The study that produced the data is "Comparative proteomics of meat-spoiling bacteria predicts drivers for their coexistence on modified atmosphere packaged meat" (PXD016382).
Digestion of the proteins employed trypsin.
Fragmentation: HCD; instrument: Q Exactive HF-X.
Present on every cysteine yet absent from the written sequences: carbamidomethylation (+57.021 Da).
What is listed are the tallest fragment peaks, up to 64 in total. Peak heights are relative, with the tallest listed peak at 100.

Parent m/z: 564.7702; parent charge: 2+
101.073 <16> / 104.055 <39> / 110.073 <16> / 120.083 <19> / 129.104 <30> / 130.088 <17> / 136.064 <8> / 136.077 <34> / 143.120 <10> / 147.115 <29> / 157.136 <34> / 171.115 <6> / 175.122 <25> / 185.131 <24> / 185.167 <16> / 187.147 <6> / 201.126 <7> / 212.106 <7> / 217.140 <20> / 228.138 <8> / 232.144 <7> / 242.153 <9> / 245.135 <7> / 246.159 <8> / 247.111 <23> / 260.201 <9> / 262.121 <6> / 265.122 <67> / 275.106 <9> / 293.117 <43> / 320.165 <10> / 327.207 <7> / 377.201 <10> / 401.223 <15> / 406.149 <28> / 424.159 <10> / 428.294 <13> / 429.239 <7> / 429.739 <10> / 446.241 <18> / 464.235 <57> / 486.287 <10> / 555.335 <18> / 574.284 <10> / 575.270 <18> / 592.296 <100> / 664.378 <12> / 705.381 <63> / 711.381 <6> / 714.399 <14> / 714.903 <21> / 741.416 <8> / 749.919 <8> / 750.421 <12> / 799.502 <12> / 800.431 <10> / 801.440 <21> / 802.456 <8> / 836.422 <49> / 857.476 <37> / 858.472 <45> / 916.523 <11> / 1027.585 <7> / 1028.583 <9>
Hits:
  EYMIQSMAR 99%
Molecular formula: C47H77N13O15S2
Monoisotopic mass: 1127.5104 Da
Precursor error: +13.7 ppm
Matched intensity: 50%
Bond coverage: 7 of 8
Taxon: Brochothrix thermosphacta
Observed mass: 1127.526 Da
Stretches of unproven order: E1-Y2
What each peak is:
101.073 <16> <imm. Q> / 104.055 <39> <imm. M> / 110.073 <16> <unassigned> / 120.083 <19> <unassigned> / 129.104 <30> <unassigned> / 130.088 <17> <unassigned> / 136.064 <8> <unassigned> / 136.077 <34> <imm. Y> / 143.120 <10> <unassigned> / 147.115 <29> <unassigned> / 157.136 <34> <unassigned> / 171.115 <6> <unassigned> / 175.122 <25> <y1> / 185.131 <24> <unassigned> / 185.167 <16> <unassigned> / 187.147 <6> <unassigned> / 201.126 <7> <unassigned> / 212.106 <7> <unassigned> / 217.140 <20> <MI-CO internal> / 228.138 <8> <unassigned> / 232.144 <7> <unassigned> / 242.153 <9> <IQ internal> / 245.135 <7> <MI internal> / 246.159 <8> <y2> / 247.111 <23> <unassigned> / 260.201 <9> <unassigned> / 262.121 <6> <unassigned> / 265.122 <67> <a2> / 275.106 <9> <b2-H2O> / 293.117 <43> <b2> / 320.165 <10> <unassigned> / 327.207 <7> <unassigned> / 377.201 <10> <y3> / 401.223 <15> <unassigned> / 406.149 <28> <b3-H2O> / 424.159 <10> <b3> / 428.294 <13> <unassigned> / 429.239 <7> <unassigned> / 429.739 <10> <unassigned> / 446.241 <18> <unassigned> / 464.235 <57> <y4> / 486.287 <10> <unassigned> / 555.335 <18> <unassigned> / 574.284 <10> <y5-H2O> / 575.270 <18> <y5-NH3> / 592.296 <100> <y5> / 664.378 <12> <unassigned> / 705.381 <63> <y6> / 711.381 <6> <unassigned> / 714.399 <14> <unassigned> / 714.903 <21> <unassigned> / 741.416 <8> <unassigned> / 749.919 <8> <unassigned> / 750.421 <12> <unassigned> / 799.502 <12> <unassigned> / 800.431 <10> <unassigned> / 801.440 <21> <unassigned> / 802.456 <8> <unassigned> / 836.422 <49> <y7> / 857.476 <37> <unassigned> / 858.472 <45> <unassigned> / 916.523 <11> <unassigned> / 1027.585 <7> <unassigned> / 1028.583 <9> <unassigned>